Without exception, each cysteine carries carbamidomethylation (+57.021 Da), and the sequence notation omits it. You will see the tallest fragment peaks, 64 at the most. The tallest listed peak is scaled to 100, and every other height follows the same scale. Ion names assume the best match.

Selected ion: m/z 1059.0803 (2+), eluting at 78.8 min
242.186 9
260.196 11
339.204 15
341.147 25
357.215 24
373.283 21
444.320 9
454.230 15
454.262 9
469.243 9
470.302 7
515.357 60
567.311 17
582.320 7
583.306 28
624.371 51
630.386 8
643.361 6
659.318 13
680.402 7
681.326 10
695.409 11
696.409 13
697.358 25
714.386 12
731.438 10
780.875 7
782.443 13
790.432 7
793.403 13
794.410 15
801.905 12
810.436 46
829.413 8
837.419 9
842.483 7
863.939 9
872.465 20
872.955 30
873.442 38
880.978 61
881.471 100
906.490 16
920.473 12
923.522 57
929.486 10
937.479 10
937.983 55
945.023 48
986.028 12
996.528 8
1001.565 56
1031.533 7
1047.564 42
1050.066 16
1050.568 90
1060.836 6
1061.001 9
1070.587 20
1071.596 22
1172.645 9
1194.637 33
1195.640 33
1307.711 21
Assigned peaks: -
Peptide: no confident match
Neutral mass: 2116.146 Da

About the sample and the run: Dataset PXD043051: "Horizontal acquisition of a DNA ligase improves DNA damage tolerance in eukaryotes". The sample material stems from Adineta vaga. Peptides were produced with trypsin as the protease. Which instrument? timsTOF Pro.